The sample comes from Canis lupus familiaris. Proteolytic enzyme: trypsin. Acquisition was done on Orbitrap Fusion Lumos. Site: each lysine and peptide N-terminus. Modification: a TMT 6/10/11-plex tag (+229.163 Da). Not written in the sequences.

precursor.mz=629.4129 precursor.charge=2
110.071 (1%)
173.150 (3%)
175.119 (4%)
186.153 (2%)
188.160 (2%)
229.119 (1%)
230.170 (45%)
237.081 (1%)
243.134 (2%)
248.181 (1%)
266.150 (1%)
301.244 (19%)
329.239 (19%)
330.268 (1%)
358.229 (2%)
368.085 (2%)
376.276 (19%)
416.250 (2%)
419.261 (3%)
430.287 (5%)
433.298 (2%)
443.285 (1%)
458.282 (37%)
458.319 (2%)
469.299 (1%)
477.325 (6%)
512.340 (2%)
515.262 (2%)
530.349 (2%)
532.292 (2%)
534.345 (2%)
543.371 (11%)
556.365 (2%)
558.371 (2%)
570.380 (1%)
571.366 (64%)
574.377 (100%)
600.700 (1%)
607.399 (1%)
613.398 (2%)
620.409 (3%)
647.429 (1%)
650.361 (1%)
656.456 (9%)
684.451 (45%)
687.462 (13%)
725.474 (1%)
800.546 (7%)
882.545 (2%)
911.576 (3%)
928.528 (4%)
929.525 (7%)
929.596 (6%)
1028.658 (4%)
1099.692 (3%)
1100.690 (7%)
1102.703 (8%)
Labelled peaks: [(376.276, "y1 +K"), (477.325, "y2 +T"), (574.377, "y3 +P"), (687.462, "y4 +I"), (800.546, "y5 +L"), (929.596, "y6 +E"), (329.239, "b1 +V"), (458.282, "b2 +E"), (571.366, "b3 +L"), (684.451, "b4 +I"), (882.545, "b6 +PT"), (556.365, "y3-H2O"), (911.576, "y6-H2O"), (301.244, "a1"), (430.287, "a2"), (543.371, "a3"), (656.456, "a4"), (620.409, "parent-H2O++"), (243.134, "EL internal"), (230.170, "cleaved tag")]
Plausible peptides: {"VELIPTK": 0.99}
Mass error: +0.2 ppm
Explained intensity: 83%
Cleavages seen: 6 of 6
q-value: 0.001
Measured neutral mass: 1256.811 Da
Order not fixed by the main ion series: none